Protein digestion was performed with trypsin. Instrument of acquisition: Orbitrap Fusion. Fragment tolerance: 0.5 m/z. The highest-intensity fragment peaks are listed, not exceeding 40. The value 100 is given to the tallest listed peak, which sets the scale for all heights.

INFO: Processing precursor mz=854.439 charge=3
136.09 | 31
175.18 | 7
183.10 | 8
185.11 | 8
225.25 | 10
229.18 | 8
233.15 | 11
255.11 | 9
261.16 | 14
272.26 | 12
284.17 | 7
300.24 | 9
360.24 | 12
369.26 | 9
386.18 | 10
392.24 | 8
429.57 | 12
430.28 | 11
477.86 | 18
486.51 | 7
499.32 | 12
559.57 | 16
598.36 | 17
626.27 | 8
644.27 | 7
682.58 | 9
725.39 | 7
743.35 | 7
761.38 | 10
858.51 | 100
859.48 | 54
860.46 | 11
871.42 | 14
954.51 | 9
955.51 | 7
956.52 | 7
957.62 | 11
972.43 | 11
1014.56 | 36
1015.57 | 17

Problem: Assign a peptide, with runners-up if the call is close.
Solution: EHFETVQTYLDALGVPYVINPR
Est. probability: 99%

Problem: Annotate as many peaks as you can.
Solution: 136.09 (imm(Y)), 175.18 (y1), 255.11 (y2-NH3), 272.26 (y2 or b4^2+), 369.26 (y3-NH3), 386.18 (y3), 499.32 (y4), 598.36 (y5), 626.27 (b5-H2O), 644.27 (b5), 682.58 (b11^2+), 725.39 (b6-H2O), 743.35 (b6), 761.38 (y6), 858.51 (y7), 859.48 (y7 M+1), 871.42 (b7), 954.51 (b8-H2O), 957.62 (y8), 972.43 (b8), 1014.56 (y9), 1015.57 (y9 M+1)